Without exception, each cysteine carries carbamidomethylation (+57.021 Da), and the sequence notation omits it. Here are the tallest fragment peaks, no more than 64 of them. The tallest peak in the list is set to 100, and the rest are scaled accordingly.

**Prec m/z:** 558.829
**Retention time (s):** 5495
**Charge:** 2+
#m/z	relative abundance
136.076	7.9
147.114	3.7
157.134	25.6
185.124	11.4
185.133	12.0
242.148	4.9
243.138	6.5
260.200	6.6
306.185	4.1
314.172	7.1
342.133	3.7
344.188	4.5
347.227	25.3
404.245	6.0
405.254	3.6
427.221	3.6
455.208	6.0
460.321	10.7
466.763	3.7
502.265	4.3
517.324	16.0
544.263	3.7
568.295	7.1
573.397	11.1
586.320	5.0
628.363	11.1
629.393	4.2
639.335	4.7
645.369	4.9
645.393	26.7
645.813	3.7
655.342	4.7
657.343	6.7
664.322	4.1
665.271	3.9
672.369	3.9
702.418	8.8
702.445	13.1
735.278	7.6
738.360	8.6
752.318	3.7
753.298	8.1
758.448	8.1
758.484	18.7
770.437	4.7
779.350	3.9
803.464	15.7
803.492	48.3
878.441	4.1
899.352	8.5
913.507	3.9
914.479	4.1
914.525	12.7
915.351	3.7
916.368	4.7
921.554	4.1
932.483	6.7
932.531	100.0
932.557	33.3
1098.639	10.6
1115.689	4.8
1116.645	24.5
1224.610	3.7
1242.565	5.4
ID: ALETELISLK
How sure: 99%
Mods: none
Theoretical neutral mass: 1115.6438 Da
Explained intensity: 43%
Cleavages seen: 8 of 9
Protein's organism: Fasciola hepatica
Peak identities:
- 147.11: y1
- 157.13: a2
- 260.20: y2
- 314.17: b3
- 347.23: y3
- 460.32: y4
- 466.76: y8++
- 544.26: b5
- 573.40: y5
- 639.34: b6-H2O
- 657.34: b6
- 702.45: y6
- 770.44: b7
- 803.49: y7
- 914.53: y8-H2O
- 932.53: y8

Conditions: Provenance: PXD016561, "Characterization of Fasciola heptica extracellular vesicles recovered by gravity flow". Sample: Fasciola hepatica. Sample details: material: extracellular vesicles from excretory-secretory products; time: adult stage, 5 h culture; extract: gravity flow dialysis isolation. Protein digestion was performed with trypsin.